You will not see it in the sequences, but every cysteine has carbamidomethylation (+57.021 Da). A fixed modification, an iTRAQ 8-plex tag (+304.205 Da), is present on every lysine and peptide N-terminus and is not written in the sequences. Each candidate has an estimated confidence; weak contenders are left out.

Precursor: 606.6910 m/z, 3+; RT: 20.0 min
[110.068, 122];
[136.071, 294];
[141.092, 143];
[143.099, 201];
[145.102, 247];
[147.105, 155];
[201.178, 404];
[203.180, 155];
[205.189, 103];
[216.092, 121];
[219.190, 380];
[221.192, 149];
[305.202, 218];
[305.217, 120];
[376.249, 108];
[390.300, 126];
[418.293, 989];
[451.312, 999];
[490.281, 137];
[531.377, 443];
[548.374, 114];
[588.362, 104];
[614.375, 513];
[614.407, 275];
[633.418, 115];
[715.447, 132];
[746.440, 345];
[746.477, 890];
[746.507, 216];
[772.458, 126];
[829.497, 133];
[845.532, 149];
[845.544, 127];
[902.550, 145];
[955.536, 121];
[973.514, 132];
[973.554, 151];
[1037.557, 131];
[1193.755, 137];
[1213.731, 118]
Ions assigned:
- y1, 451.312
- y2, 614.375
- y7, 973.514
- b1, 418.293
- b2, 531.377
- b5, 845.544
- b6, 902.550
- b3-H2O, 614.407
- a1, 390.300
Plausible peptides:
#1 ILTNVGSGGTYK [0.99]
Molecular formula: C67[13C]14H136N20[15N]2O24
Calculated mass: 1817.0508 Da
Precursor error: +0.2 ppm
Bonds covered: 6 of 11
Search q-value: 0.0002
Measured neutral mass: 1817.051 Da
Stretches of unproven order: T3-V5, S7-T10

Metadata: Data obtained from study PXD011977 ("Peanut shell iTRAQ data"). Biological source: Arachis hypogaea. Experimental condition: run type: fraction series; material: shell; extract: high-pH reversed-phase peptide fraction; itraq channels: mixed treatment conditions. Digestion protease: trypsin. MS/MS acquired on TripleTOF 5600.